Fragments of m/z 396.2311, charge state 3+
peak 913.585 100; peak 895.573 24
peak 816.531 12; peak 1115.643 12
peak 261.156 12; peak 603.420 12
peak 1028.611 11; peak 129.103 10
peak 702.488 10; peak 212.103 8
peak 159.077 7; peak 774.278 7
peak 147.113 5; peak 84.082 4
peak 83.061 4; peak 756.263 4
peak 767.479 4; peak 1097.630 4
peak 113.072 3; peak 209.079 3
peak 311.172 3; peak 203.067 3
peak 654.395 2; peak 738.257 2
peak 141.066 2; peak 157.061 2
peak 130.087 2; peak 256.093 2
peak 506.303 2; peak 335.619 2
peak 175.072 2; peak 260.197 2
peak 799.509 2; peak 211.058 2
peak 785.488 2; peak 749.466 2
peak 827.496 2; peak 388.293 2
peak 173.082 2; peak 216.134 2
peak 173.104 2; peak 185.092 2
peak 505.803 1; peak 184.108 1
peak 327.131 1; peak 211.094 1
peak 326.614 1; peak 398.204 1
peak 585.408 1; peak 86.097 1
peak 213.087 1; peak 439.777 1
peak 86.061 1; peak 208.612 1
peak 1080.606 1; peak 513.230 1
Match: ASDPNVSKKLK
Confidence: confident, 99%
Mods: none
Chemical formula: C51H91N15O17
Monoisotopic mass: 1185.6717 Da
Error: -0.2 ppm
Bonds covered: 9 of 10
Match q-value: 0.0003
Source protein: FERM domain-containing protein 4A (FRMD4A, Q9P2Q2)
Species: Homo sapiens
Measured neutral mass: 1185.671 Da
Fragment assignments: imm K-NH3 84.08, imm L/I 86.10, y1-H2O 129.10, y1-NH3 130.09, b2-H2O 141.07, y1 147.11, b2 159.08, SD-CO internal 175.07, PN-CO internal 184.11, DP-CO internal 185.09, SD internal 203.07, PN internal 212.10, DP internal 213.09, SK internal 216.13, b3-H2O 256.09, y2 260.20, PNV internal 311.17, DPN internal 327.13, y3 388.29, PNVS internal 398.20, y9-H2O++ 505.80, y5-H2O 585.41, y5 603.42, PNVSKK internal 654.40, y6 702.49, y7-NH3 799.51, y7 816.53, y8-H2O 895.57, y8 913.59, y9 1028.61, y10-H2O 1097.63, y10 1115.64

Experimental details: The sample was obtained from Homo sapiens. Recorded for this sample: material: lung tumor tissue; clinical group: non-small cell lung carcinoma; extract: MHC class I immunoprecipitation (W6/32), eluted peptides. A protease was not used on the sample before the peptides were measured. The mass spectrometer used for acquisition was orbitrap.